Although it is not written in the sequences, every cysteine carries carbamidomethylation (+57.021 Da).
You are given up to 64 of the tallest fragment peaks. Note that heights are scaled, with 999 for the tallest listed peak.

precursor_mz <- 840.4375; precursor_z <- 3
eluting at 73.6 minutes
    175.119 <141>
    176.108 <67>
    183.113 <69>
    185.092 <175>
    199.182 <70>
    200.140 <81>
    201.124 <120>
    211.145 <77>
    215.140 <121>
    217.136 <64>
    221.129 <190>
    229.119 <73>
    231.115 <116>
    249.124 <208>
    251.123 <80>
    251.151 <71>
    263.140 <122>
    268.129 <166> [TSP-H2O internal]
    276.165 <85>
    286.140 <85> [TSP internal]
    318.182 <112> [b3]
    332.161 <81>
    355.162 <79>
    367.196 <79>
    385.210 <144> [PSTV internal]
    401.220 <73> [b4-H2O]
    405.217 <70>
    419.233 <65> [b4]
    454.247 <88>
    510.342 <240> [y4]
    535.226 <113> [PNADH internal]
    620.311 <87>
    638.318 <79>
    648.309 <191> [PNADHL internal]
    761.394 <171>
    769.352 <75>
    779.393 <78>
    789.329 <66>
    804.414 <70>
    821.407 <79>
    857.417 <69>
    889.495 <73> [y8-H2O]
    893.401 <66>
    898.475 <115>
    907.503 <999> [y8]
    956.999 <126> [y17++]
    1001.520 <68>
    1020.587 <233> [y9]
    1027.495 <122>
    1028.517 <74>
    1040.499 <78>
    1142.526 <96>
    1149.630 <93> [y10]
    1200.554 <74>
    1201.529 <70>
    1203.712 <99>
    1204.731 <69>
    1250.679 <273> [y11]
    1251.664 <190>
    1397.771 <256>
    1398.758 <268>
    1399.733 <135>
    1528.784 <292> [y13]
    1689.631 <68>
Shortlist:
1. GIFTTSPSTVMFTELPNADHLLK	90%
Modified residues: none | Precursor error: +5.1 ppm | Share of listed intensity explained: 40% | Bonds covered: 9 of 22 | Precursor neutral mass: 2518.291 Da | Stretches of unproven order: G1-F3, T5-S6, P7-V10, M11-F12, P16-D19, H20-K23

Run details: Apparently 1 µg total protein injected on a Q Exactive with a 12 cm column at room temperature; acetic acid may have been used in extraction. The proteins were cleaved with trypsin. Fragmented using HCD.